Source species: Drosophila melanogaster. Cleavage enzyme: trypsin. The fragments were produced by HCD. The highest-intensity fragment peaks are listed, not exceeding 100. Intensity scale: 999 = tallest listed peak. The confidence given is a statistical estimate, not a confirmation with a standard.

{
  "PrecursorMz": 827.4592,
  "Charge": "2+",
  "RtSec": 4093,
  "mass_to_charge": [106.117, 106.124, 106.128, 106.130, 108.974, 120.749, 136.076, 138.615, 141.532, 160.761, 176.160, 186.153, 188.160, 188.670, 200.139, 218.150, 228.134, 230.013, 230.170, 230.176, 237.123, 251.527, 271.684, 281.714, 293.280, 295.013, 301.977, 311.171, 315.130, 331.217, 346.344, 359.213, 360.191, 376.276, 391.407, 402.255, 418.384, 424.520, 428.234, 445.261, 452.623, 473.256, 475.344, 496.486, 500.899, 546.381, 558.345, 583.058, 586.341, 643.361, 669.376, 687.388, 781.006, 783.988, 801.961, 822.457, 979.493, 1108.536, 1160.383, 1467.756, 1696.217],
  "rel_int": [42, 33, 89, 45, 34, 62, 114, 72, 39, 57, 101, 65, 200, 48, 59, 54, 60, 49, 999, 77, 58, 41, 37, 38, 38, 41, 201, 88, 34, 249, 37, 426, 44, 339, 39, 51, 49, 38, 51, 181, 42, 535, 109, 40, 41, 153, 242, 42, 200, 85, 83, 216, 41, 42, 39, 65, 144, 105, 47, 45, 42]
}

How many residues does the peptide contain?
10 residues long.

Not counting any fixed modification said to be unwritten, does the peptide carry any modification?
Yes, this peptide carries a TMT 6/10/11-plex tag on the N-terminus and a TMT 6/10/11-plex tag on K10.

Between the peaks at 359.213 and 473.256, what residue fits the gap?
For a gap of 114.043, the match is asparagine (N), with residue mass 114.043.

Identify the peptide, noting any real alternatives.
#1 [TMT6plex]-ENLTYEEAVK[TMT6plex] | 99%

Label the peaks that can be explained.
m/z 136.076: immonium Y
m/z 200.139: int(NL-CO)
m/z 228.134: int(NL)
m/z 230.170: tag ion
m/z 331.217: a1
m/z 359.213: b1
m/z 376.276: y1
m/z 445.261: a2
m/z 473.256: b2
m/z 475.344: y2
m/z 546.381: y3
m/z 558.345: a3
m/z 586.341: b3
m/z 669.376: b4-H2O
m/z 687.388: b4
m/z 979.493: b6
m/z 1108.536: b7

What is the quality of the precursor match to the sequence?
We calculate m/z 827.4586, so the error is +0.7 ppm.

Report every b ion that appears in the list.
b1, b2, b3, b4, b6 and b7.